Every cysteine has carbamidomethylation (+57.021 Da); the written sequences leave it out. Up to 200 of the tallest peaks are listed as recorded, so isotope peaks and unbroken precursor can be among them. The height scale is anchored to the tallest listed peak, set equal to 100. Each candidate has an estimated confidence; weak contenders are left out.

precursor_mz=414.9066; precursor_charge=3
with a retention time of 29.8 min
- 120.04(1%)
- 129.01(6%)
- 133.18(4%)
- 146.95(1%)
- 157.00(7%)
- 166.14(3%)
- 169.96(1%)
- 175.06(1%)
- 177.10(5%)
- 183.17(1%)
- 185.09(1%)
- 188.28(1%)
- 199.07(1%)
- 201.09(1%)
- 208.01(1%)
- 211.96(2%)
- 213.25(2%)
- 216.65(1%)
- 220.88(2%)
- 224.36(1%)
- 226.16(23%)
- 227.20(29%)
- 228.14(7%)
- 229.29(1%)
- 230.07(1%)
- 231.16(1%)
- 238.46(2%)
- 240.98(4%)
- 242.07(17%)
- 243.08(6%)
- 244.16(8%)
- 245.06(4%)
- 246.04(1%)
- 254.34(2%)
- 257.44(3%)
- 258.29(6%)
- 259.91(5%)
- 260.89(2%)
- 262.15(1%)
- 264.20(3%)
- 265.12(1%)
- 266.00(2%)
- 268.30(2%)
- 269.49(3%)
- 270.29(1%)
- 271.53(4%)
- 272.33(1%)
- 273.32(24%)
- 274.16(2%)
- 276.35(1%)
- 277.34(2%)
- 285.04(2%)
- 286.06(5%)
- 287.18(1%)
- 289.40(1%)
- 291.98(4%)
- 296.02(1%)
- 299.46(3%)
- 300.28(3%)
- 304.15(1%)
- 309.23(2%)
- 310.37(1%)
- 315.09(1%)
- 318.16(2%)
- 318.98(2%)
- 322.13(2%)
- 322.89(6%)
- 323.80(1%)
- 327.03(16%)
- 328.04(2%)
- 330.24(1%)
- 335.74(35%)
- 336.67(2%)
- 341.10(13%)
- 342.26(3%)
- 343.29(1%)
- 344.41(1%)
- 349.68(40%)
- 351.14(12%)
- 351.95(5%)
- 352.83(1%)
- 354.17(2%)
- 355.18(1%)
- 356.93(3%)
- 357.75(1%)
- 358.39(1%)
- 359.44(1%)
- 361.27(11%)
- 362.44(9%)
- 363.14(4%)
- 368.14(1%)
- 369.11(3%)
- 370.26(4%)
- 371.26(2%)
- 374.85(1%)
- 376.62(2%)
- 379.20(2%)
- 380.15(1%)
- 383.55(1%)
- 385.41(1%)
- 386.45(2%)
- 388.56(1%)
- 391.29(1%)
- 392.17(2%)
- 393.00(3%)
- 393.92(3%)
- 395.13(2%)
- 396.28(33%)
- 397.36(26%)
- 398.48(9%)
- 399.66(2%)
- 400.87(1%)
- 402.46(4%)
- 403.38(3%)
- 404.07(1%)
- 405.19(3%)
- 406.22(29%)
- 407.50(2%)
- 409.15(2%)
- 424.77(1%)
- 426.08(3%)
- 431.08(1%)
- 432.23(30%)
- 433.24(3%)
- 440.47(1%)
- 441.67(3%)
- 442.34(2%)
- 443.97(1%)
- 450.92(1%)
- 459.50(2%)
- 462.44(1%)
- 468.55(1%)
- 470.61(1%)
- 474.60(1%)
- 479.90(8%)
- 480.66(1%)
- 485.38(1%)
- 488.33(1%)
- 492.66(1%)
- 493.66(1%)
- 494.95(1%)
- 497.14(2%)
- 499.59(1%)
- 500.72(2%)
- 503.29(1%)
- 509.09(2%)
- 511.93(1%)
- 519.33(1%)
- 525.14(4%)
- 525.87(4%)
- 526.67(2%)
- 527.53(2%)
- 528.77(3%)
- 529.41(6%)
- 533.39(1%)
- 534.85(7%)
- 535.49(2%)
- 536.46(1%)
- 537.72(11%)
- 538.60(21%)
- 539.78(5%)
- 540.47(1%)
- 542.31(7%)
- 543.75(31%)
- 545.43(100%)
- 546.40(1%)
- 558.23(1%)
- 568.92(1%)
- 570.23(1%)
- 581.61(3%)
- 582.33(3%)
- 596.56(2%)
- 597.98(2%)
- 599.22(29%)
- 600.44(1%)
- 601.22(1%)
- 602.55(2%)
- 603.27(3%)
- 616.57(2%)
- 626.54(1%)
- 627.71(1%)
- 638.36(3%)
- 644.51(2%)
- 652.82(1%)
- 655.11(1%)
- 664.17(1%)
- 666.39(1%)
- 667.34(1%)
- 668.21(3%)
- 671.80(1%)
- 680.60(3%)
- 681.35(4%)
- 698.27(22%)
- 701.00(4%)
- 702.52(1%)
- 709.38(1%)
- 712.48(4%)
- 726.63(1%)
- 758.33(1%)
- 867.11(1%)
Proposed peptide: GVQEQGVIATIK
Confidence: 99%
Modified residues: none
Chemical formula: C54H95N15O18
Precursor mass error: +0.0 ppm
Explained intensity: 42%
Precursor neutral mass: 1241.698 Da
Order taken from the database: G1-V2, Q3-Q5, T10-K12
Peak identities:
y3: 361.27
y4: 432.23
y5: 545.43
y5++: 273.32
y7++: 351.14
y10++: 543.75
b2: 157.00
b5: 542.31
b6: 599.22
b7: 698.27
b7++: 349.68
y2-H2O: 242.07
b4-H2O: 396.28
b8++ or y8-H2O++: 406.22
y4 iso1: 433.24
y5 iso1: 546.40

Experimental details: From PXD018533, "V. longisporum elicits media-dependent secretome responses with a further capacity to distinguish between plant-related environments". Derived from Verticillium longisporum. The sample: strain: Vl43; material: culture supernatant (exoproteome); medium: simulated xylem medium; time: 4 days in test medium after 4 days pre-culture. Proteins were cut into peptides with trypsin. Spectra were acquired by CID fragmentation; the instrument was LTQ Orbitrap Velos. MS2 resolution: low (0.5 m/z tolerance).